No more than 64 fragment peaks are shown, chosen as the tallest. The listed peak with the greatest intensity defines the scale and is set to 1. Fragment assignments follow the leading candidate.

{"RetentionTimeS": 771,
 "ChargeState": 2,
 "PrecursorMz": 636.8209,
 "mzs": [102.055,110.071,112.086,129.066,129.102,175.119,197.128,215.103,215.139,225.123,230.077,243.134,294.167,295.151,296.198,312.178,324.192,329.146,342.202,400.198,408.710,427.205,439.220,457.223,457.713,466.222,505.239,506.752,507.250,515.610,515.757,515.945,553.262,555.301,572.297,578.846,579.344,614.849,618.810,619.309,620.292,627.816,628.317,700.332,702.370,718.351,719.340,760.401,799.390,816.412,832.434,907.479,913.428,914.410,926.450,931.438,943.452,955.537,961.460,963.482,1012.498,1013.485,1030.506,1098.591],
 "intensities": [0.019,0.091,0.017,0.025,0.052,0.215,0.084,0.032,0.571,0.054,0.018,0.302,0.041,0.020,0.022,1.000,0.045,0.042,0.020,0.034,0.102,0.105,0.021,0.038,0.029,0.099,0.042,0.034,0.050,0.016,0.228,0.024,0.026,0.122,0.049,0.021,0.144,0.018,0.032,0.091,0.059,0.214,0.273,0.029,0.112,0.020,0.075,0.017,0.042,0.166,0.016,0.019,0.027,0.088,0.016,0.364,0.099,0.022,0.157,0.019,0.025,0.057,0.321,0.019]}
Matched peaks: {"175.119": "y1", "312.178": "y2", "427.205": "y3", "555.301": "y4", "702.370": "y5", "816.412": "y6", "408.710": "y6++", "931.438": "y7", "466.222": "y7++", "1030.506": "y8", "515.757": "y8++", "572.297": "y9++", "243.134": "b2", "342.202": "b3", "961.460": "b8", "294.167": "y2-H2O", "295.151": "y2-NH3", "799.390": "y6-NH3", "400.198": "y6-NH3++", "913.428": "y7-H2O", "914.410": "y7-NH3", "457.713": "y7-NH3++", "1012.498": "y8-H2O", "1013.485": "y8-NH3", "506.752": "y8-H2O++", "225.123": "b2-H2O", "324.192": "b3-H2O", "439.220": "b4-H2O", "553.262": "b5-H2O", "700.332": "b6-H2O", "943.452": "b8-H2O", "102.055": "a1", "215.139": "a2", "627.816": "precursor-H2O++", "215.103": "internal-VD", "230.077": "internal-DN", "329.146": "internal-VDN", "505.239": "internal-DNFK", "110.071": "Imm-H", "112.086": "Imm-R-NH3", "628.317": "precursor-H2O++ M+1"}
Shortlist: {"EIVDNFKDHR": "99%"}
PTMs: none
Molecular formula: C55H85N17O18
Calculated monoisotopic mass: 1271.6258 Da
Mass error: +1.1 ppm
Matched intensity: 86%
Cleavages seen: 9 of 9
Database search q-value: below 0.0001
Order not shown by the fragments: none

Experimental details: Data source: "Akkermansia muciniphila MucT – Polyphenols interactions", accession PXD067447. The biological material was derived from Akkermansia muciniphila ATCC BAA-835. The peptides come from proteins digested with trypsin. Fragmentation: HCD; instrument: Orbitrap Exploris 480.